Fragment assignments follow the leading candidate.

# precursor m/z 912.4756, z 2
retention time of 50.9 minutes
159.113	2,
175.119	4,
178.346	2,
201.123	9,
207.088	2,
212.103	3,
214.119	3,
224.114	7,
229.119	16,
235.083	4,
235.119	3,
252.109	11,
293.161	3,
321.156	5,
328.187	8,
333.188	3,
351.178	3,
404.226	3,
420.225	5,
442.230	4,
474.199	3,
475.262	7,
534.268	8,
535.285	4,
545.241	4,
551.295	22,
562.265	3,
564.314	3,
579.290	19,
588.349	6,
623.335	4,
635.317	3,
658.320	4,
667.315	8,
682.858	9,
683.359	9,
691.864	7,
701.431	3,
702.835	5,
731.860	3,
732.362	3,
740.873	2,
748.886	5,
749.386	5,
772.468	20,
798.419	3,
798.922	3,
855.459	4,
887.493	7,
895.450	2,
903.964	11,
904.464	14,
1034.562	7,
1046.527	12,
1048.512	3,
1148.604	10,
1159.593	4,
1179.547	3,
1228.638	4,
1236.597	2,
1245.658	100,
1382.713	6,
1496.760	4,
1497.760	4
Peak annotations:
ion	m/z
y1	175.12
a2	201.12
int. PN	212.10
int. VN	214.12
int. NH-CO	224.11
b2	229.12
int. HP	235.12
int. NH	252.11
b3	328.19
y3	333.19
int. VNH	351.18
y4	404.23
b4	442.23
int. PNFD	474.20
y5	475.26
a5	551.30
b10++	562.27
b5	579.29
y6	588.35
y12++	623.34
int. PNFDAI	658.32
y13-H2O++	682.86
y13-H2O++ isotope	683.36
y13++	691.86
y7	701.43
y14++	748.89
y14++ isotope	749.39
y8	772.47
y15++	798.42
y15++ isotope	798.92
y9	887.49
p-NH3++	903.96
p-NH3++ isotope	904.46
y10	1034.56
y11	1148.60
y12-NH3	1228.64
b11	1236.60
y12	1245.66
y13	1382.71
y14	1496.76
y14 isotope	1497.76
Proposed sequence: DLVNHPNFDAIIAAGTR
Confidence: 0.99
Mods: none
Theoretical neutral mass: 1822.9326 Da
Precursor mass error: +2.2 ppm
Cleavages seen: 14 of 16
Observed mass: 1822.937 Da
Residues whose order the peaks leave open: D1-L2, G15-T16

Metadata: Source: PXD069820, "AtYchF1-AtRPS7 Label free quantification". The specimen is from Arabidopsis thaliana. The proteins were cleaved with trypsin. Precursors were fragmented using HCD; instrument: Orbitrap Fusion Lumos.